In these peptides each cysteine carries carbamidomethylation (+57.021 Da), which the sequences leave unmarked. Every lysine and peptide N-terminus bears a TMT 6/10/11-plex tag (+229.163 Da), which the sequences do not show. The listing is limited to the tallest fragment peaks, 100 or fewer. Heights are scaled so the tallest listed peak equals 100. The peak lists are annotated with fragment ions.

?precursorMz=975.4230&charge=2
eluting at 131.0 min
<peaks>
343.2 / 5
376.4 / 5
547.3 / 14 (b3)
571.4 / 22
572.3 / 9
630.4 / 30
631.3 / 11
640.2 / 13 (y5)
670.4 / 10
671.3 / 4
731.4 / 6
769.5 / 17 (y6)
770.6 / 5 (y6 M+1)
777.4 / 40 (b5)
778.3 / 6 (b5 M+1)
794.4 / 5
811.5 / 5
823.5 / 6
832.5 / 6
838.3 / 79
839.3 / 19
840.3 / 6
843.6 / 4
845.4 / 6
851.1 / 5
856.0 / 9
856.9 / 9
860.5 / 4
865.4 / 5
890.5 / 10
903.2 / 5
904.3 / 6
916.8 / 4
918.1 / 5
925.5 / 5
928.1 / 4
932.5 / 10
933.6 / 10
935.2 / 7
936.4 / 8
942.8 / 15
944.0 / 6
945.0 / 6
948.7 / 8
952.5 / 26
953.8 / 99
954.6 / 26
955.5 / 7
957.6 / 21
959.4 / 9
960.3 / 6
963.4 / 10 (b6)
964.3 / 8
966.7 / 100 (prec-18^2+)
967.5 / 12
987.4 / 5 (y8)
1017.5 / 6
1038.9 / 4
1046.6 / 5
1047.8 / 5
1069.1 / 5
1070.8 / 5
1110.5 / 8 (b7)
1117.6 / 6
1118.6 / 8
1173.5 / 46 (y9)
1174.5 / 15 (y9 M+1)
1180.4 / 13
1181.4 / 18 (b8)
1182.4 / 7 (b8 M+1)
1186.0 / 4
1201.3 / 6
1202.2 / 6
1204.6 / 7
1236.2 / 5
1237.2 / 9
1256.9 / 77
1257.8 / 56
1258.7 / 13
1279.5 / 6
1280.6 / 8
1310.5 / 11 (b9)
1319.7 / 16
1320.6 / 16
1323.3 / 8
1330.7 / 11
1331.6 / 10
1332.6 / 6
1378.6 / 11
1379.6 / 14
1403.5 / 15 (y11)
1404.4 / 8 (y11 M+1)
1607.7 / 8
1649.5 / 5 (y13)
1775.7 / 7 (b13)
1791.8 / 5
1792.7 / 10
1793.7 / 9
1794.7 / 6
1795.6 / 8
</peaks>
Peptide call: AMDS[Formyl]DWFAENYMGR
Certainty: 90%
Mods: formylation on S4; Formula: C82[13C]4H121N20[15N]O27S2; Calculated monoisotopic mass: 1948.8287 Da; Mass error: +1.4 ppm; Bond coverage: 8 of 13; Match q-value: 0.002; Taxon: Homo sapiens; Stretches of unproven order: M2-D3, S4-D5, N10-G13

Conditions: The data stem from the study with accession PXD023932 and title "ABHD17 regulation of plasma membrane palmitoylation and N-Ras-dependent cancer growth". The specimen is from Homo sapiens. Sample conditions: strain: OCI-AML3; material: cells. Digestion protease: trypsin. Fragmentation technique: CID. MS2 resolution: low (0.5 m/z tolerance).